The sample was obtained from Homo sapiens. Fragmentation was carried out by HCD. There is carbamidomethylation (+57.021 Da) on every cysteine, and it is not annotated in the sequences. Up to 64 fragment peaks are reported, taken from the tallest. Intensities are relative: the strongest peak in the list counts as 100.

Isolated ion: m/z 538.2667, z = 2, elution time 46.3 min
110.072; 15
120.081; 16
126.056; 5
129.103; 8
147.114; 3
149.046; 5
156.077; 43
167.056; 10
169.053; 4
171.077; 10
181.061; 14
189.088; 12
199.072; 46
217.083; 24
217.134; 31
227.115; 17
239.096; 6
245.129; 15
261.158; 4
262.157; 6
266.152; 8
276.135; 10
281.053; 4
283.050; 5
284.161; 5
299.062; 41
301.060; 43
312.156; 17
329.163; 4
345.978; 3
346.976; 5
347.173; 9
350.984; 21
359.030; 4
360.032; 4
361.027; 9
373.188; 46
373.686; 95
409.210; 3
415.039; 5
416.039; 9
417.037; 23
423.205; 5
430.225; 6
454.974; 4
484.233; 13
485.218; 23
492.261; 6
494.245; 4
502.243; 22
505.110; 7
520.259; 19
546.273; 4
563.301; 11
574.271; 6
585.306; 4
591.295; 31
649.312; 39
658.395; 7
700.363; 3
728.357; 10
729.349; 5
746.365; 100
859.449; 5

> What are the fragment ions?
y1 +H = 156.077; y2 +A = 227.115; y4 +QF = 502.243; y5 +F = 649.312; y6 +P = 746.365; y6²⁺ = 373.686; y7 +L = 859.449; y7²⁺ = 430.225; b2 +ES = 217.083; y4-H2O = 484.233; y4-NH3 = 485.218; b2-H2O = 199.072; b3-H2O = 312.156; b4-H2O = 409.210; a2 = 189.088; int. PF-CO = 217.134; int. PF = 245.129; int. FQ = 276.135; int. QFA = 347.173; int. PFQ = 373.188; int. FQF = 423.205; int. FQFA = 494.245; int. PFQF = 520.259; int. PFQFA = 591.295; imm. H = 110.072; imm. F = 120.081

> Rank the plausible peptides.
#1 ESLPFQFAH: very strong, 99%